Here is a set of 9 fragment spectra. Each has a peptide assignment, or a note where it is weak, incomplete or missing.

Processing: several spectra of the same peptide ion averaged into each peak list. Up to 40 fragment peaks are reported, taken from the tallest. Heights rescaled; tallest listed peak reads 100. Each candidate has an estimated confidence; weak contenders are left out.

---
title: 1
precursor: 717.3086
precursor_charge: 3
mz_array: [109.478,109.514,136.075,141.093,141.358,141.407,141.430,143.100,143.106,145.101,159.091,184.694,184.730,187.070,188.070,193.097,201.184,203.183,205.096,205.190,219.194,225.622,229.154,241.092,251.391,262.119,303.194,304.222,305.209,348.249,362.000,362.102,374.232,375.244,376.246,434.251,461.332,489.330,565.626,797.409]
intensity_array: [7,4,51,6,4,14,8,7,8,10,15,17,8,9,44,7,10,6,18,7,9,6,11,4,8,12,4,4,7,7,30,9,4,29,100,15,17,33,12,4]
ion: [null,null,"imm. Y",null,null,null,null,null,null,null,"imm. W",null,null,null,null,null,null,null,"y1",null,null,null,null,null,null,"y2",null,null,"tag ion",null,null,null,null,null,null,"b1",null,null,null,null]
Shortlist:
1. (itraq8)-EGGGGYGGGEGGGYGGSGGGGGW | weak, 60%
2. other | weak, 40%

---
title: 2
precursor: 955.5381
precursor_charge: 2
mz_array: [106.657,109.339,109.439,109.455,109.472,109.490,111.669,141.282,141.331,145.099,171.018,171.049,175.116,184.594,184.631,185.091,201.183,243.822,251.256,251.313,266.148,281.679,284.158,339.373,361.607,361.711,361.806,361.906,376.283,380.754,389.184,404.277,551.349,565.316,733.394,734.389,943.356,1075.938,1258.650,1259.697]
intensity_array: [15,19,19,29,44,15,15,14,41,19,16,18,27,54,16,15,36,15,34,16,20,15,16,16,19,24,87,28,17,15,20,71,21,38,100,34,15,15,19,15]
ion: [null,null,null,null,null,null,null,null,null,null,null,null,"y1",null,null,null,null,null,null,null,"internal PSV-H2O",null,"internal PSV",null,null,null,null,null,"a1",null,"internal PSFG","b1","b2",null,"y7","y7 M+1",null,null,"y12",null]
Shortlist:
1. (itraq8)-VFTPSVIEPSFGIGR | strong, 90%

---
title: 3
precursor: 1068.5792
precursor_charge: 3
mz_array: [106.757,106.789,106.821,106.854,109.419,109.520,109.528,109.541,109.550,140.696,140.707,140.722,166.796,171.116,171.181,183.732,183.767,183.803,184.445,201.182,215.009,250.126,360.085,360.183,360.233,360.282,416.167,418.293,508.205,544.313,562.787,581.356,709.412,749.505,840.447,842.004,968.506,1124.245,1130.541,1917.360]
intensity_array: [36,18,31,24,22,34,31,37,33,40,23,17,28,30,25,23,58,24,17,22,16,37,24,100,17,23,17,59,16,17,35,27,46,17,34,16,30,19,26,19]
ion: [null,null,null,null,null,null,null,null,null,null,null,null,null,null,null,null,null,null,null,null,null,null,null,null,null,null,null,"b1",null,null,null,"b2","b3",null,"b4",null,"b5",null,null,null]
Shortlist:
1. (itraq8)-LYQMQQN(deam)GTLLFPAINVNDSVTK(itraq8) | weak, 45%
2. (itraq8)-LYQMQQNGTLLFPAIN(deam)VNDSVTK(itraq8) | very weak, 5%
3. other | weak, 50%
The fragments leave the site open.

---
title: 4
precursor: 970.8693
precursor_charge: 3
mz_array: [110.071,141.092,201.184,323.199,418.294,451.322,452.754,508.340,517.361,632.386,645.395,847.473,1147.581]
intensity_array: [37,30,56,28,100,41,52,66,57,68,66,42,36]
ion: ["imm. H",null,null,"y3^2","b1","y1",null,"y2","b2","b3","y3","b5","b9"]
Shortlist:
1. (itraq8)-LVDTNGAGDAFVGGFLSQLVHGK(itraq8) | strong, 90%

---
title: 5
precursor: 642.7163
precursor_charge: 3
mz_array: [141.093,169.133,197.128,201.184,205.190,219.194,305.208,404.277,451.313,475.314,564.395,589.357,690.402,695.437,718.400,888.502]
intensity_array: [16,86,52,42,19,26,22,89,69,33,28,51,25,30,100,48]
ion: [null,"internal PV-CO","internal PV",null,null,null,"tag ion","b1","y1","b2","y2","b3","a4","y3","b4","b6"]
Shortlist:
1. (itraq8)-VANEIGFPVMIK(itraq8) | very strong, 99%

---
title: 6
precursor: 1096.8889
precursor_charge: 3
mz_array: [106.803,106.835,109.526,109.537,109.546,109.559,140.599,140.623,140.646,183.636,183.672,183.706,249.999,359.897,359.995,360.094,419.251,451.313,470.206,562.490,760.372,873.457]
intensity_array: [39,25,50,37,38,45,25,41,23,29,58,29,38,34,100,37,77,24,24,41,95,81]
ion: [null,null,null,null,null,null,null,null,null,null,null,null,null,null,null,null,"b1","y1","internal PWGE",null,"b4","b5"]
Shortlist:
1. (itraq8)-NPEDIPWGEAGADFVVESTGVFTDK(itraq8) | weak, 60%
2. other | weak, 40%

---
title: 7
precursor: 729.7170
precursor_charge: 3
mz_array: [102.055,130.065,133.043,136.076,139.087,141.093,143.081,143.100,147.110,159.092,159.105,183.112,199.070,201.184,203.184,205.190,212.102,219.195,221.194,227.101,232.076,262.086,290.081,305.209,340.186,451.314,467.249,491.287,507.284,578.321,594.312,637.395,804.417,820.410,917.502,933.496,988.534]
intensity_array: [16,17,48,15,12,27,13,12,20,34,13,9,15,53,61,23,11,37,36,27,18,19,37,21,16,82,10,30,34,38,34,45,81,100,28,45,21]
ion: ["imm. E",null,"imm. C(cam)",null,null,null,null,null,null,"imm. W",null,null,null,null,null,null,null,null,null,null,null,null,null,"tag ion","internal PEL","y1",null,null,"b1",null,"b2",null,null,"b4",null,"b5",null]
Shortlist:
1. (itraq8)-W(ox)SPELAAAC(cam)EVW(ox)K(itraq8) | strong, 90%

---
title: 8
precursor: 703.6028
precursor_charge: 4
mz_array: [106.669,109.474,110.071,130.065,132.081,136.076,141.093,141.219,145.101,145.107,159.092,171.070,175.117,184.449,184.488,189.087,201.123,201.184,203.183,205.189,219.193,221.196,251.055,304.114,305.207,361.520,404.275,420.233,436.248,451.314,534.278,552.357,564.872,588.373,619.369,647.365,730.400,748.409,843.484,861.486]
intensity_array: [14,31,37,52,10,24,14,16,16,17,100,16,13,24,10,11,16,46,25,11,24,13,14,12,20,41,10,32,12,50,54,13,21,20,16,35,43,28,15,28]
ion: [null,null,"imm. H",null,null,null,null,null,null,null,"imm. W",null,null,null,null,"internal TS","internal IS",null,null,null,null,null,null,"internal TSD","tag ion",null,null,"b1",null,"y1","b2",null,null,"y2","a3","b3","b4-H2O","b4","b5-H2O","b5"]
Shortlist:
1. (itraq8)-DNLTLWTSDISEEGGDDAHK(itraq8) | strong, 90%

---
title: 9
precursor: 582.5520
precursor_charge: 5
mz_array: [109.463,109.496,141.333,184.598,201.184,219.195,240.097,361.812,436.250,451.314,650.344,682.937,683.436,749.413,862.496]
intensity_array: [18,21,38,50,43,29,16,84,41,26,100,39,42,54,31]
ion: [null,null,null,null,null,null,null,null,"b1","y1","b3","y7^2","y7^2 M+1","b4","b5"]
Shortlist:
1. (itraq8)-MVDVLVEQNIVPGIK(itraq8)VDK(itraq8) | strong, 90%

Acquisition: Taxonomy: Arabidopsis thaliana. Fragmentation method: HCD.